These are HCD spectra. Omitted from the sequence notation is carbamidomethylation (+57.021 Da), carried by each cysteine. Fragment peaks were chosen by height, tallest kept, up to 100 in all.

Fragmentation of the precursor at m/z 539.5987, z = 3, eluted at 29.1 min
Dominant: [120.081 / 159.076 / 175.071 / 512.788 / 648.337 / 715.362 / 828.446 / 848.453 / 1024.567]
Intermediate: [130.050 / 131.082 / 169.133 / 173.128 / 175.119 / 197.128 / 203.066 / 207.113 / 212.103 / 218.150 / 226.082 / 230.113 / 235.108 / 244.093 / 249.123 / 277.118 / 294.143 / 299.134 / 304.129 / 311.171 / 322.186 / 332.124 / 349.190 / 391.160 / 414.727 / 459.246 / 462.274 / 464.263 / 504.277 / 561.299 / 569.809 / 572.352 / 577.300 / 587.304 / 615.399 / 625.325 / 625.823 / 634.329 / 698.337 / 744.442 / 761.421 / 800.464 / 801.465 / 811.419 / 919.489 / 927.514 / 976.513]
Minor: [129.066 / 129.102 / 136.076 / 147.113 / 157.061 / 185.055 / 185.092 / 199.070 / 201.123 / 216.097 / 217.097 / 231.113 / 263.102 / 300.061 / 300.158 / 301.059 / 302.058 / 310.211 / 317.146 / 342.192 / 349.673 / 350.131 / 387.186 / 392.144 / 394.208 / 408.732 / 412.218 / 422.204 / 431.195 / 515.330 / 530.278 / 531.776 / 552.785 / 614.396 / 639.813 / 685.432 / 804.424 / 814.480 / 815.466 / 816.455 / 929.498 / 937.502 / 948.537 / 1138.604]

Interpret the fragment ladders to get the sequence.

Precursor record: m/z 539.5987 | charge 3+ | neutral mass 1615.774 Da.

From a start of water plus a proton (19.018), the y ions read from the C-terminal end:
y1 175.119: +156.101 = R
y2 322.186: +147.067 = F
y3 459.246: +137.060 = H
y4 587.304: +128.058 = Q
y5 715.362: +128.058 = Q
y6 828.446: +113.084 = L/I
y7 927.514: +99.068 = V
y8 1024.567: +97.053 = P
y9 1138.604: +114.037 = N
Interval from the last y ion to the full peptide (MH+): 478.18 = a gap of unknown composition

The b series goes from the N-terminus, and its starting value is a proton (1.007):
b2 203.066: +202.059 = tentatively A + M, or D + S, order unknown
b3 350.131: +147.065 = F

Joining the ladders at b 350.131 and y 1138.604: 129.05 = E

What the steps support is [gap 202.059]FENPVLQQHFR; they leave the rest open. L is written for L/I.

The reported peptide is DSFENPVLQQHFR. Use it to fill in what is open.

DS weighs 202.059, for the gap of 202.059.
Total: 1615.774 Da calculated, 1615.774 Da from the precursor.

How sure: high, 99%
Fragment assignments: 120.08 = imm. F, 169.13 = internal PV-CO, 175.07 = a2, 175.12 = y1, 185.06 = b2-H2O, 197.13 = internal PV, 203.07 = b2, 207.11 = internal SF-CO, 212.10 = internal NP, 216.10 = internal EN-CO, 217.10 = internal SF-H2O, 226.08 = internal EN-H2O, 235.11 = internal SF, 244.09 = internal EN, 249.12 = internal FE-CO, 277.12 = internal FE, 310.21 = internal PVL, 311.17 = internal NPV, 322.19 = y2, 332.12 = b3-H2O, 349.67 = y5-NH3 2+, 350.13 = b3, 391.16 = internal FEN, 414.73 = y6 2+, 459.25 = y3, 464.26 = y7 2+, 504.28 = y8-NH3 2+, 512.79 = y8 2+, 561.30 = y9-NH3 2+, 569.81 = y9 2+, 587.30 = y4, 625.33 = y10-H2O 2+, 625.82 = y10-NH3 2+, 634.33 = y10 2+, 698.34 = y5-NH3, 715.36 = y5, 811.42 = y6-NH3, 828.45 = y6, 927.51 = y7, 1024.57 = y8, 1138.60 = y9
Looks chimeric with: TGASLADIMAK (2+), giving 147.11 = y1, 159.08 = b2, 218.15 = y2, 230.11 = b3, 317.15 = b4, 349.19 = y3, 462.27 = y4, 577.30 = y5, 648.34 = y6, 761.42 = y7, 848.45 = y8, 919.49 = y9, 976.51 = y10